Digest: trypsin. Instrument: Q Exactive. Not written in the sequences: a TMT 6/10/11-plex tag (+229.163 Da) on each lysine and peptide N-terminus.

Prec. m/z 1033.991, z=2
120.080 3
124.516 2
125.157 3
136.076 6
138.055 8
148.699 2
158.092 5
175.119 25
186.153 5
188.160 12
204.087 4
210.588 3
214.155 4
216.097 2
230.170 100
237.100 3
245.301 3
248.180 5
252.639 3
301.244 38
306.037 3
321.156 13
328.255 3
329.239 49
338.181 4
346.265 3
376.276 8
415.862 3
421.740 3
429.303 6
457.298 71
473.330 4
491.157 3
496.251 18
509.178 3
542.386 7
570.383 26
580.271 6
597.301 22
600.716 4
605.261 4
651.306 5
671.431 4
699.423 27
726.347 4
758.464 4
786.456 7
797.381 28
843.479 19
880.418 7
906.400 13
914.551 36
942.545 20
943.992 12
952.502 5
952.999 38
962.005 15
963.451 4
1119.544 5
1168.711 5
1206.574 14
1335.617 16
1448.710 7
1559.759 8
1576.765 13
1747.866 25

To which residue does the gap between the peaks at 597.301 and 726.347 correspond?
For a gap of 129.046, the match is glutamate (E), with residue mass 129.043.

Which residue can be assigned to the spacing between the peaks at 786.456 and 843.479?
Taking the difference yields 57.023, in agreement with glycine (G), residue mass 57.021.

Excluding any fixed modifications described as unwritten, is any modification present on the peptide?
Yes. Mods: oxidation on M8 and phosphorylation on T9.

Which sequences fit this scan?
VQIESGVM(ox)T(ph)AETGTYR
Confidence in the match: secure

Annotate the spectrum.
ion	m/z
y1	175.119
y2	338.181
y4	496.251
y5	597.301
y6	726.347
y7	797.381
b1	329.239
b2	457.298
b3	570.383
b4	699.423
b5	786.456
b6	843.479
b7	942.545
y1-17	158.092
y2-17	321.156
y5-17	580.271
y8-98	880.418
a1	301.244
a2	429.303
a3	542.386
a4	671.431
a5	758.464
a7	914.551
immonium Y	136.076
tag ion	230.170

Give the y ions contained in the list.
y1, y2, y4, y5, y6 and y7.

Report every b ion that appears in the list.
b1, b2, b3, b4, b5, b6 and b7.

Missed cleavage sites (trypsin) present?
It has none.